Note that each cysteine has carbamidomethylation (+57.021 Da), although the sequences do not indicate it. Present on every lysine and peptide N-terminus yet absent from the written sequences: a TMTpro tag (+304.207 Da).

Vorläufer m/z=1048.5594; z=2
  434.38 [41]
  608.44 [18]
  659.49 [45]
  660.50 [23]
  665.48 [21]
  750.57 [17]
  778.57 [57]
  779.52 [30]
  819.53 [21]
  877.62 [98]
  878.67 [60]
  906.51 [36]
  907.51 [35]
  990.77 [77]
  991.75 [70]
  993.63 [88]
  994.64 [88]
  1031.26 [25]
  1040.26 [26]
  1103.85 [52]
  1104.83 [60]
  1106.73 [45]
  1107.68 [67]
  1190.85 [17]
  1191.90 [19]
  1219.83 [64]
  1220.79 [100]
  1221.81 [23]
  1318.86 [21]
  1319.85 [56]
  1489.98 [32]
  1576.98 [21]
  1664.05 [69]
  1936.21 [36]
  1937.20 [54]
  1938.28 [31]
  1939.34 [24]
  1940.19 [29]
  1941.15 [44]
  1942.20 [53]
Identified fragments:
y4 or b1	434.38
b3	608.44
y6	659.49
y6 iso1	660.50
b4	665.48
a5	750.57
b5	778.57
b5 iso1	779.52
y7	819.53
b6	877.62
b6 iso1	878.67
y8	906.51
b7	990.77
y9	993.63
b8	1103.85
y10	1106.73
b9	1190.85
y11	1219.83
y12	1318.86
Matches:
1) ESSGLVLLSSCPQTASR | 0.99
Modified residues: only the fixed ones
Error: +6.6 ppm
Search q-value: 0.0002
From protein: Mitochondrial mRNA pseudouridine synthase RPUSD3 (RPUSD3, Q6P087)
Position in protein: 137-153
Protein's organism: Homo sapiens
Precursor neutral mass: 2095.104 Da

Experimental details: The sample was obtained from Homo sapiens. Experimental condition: strain: Ramos; material: cells. The protease here was trypsin. For these spectra the fragmentation method was CID. Fragment tolerance: 0.5 m/z.